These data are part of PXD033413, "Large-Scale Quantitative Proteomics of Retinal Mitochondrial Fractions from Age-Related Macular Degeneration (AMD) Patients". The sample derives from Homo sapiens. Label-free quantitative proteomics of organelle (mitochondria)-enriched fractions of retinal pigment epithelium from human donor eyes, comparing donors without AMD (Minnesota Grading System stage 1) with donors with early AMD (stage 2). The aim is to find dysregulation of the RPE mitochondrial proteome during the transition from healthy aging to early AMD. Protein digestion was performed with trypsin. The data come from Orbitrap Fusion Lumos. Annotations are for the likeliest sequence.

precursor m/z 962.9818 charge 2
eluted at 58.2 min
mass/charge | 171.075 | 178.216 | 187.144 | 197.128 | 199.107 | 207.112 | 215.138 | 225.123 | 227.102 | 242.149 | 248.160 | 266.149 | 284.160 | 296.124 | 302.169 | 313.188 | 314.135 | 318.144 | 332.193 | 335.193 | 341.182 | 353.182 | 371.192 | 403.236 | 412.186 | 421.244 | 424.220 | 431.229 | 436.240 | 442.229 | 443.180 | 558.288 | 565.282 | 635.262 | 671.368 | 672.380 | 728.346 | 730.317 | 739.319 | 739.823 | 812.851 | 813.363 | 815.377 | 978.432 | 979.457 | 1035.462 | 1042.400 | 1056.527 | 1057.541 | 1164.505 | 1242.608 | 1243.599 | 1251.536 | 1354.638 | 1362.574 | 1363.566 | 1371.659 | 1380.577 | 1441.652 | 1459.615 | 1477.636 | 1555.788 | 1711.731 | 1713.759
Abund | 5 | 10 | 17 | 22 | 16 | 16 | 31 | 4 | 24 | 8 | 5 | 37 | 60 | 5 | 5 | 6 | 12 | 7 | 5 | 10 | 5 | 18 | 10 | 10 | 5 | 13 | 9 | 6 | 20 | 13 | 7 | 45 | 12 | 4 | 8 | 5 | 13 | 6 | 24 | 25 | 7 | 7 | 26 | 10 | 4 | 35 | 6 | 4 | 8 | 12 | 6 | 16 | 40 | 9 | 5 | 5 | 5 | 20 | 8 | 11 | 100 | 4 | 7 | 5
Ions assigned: 332.193 = y3 +GQK, 558.288 = y5 +PE, 671.368 = y6 +L, 1056.527 = y10, 1242.608 = y12 +GE, 371.192 = b3 +ELQ, 442.229 = b4 +A, 225.123 = b2-H2O, 353.182 = b3-H2O, 424.220 = b4-H2O, 215.138 = a2
Sequence: ELQALQGEGEAQLPEGQK
Posterior probability: 0.90
Mods: none; Theoretical neutral mass: 1923.9538 Da; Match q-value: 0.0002; From protein: Unconventional myosin-VIIa (MYO7A, Q13402)
Probably mixed in: ITSFPESEGYSYETSTK, charge 2, m/z 963.43; its peaks: 248.160 = y2, 302.169 = b3, 335.193 = y3, 436.240 = y4, 565.282 = y5, 728.346 = y6, 815.377 = y7, 1035.462 = y9, 1164.505 = y10, 1251.536 = y11, 1380.577 = y12, 1477.636 = y13, 1711.731 = y15